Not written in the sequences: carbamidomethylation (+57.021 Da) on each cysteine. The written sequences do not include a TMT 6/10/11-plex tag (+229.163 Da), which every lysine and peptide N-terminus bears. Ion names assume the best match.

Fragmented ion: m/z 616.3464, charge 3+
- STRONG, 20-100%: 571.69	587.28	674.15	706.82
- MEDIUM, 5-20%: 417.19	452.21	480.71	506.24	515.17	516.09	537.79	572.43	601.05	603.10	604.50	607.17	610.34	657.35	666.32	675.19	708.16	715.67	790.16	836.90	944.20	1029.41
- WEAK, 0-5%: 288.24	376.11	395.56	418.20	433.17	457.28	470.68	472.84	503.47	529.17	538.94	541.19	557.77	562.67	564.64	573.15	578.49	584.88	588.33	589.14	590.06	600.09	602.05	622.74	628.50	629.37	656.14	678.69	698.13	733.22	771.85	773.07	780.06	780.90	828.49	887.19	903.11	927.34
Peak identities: [(417.19, "y3"), (418.20, "y3 M+1"), (452.21, "b7^2"), (457.28, "b3"), (480.71, "b8^2"), (537.79, "b9^2"), (587.28, "b10^2"), (603.10, "y5"), (610.34, "parent-H2O^3"), (666.32, "b12^2"), (674.15, "y6"), (675.19, "y6 M+1"), (706.82, "b13-H2O^2"), (715.67, "b13^2"), (733.22, "b5"), (790.16, "b6"), (836.90, "b15^2"), (887.19, "y8"), (944.20, "y9")]
Possible peptides: {"GAVFEGLGNVASVELR": "99%"}
Mods: only the fixed ones | Formula: C79[13C]4H136N21[15N]O25 | Calculated mass: 1846.0152 Da | Intensity explained: 54% | Precursor neutral mass: 1846.017 Da

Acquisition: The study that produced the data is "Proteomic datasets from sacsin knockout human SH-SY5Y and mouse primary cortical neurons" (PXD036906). The sample material stems from Mus musculus. Digestion of the proteins employed trypsin. Note that fragmentation was by CID. Fragment tolerance: 0.5 m/z.